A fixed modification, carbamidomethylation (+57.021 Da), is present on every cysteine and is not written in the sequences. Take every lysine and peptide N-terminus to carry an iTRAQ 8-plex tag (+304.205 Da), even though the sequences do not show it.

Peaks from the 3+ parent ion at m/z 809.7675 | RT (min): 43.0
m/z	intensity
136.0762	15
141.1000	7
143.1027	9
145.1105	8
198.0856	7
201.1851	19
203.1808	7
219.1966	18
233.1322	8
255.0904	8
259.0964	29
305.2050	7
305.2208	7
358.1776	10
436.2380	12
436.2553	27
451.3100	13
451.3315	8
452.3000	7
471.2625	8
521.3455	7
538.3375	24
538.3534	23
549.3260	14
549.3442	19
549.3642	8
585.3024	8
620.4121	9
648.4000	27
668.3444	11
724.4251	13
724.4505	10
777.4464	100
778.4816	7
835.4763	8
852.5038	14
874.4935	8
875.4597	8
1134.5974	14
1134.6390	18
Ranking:
* MLVEPPYINTIQWSK 0.99
Monoisotopic mass: 2426.3493 Da | Precursor mass error: -28.3 ppm | Backbone bonds with an ion: 10 of 14 | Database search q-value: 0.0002 | Observed mass: 2426.281 Da | Residues whose order the peaks leave open: P6-Y7, I8-I11
Marked peaks:
451.3100  y1+
538.3534  y2+
724.4251  y3+
852.5038  y4+
436.2553  b1+
549.3442  b2+
648.4000  b3+
777.4464  b4+
874.4935  b5+
1134.5974  b7+
835.4763  y4-NH3+
521.3455  a2+
620.4121  a3+
358.1776  int. PPY
471.2625  int. PPYI
585.3024  int. PPYIN
136.0762  imm. Y

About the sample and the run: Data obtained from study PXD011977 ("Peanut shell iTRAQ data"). Sample from Arachis hypogaea. Sample details: run type: fraction series; material: shell; extract: high-pH reversed-phase peptide fraction; itraq channels: mixed treatment conditions. Enzymatic digestion was performed using trypsin. Instrument = TripleTOF 5600.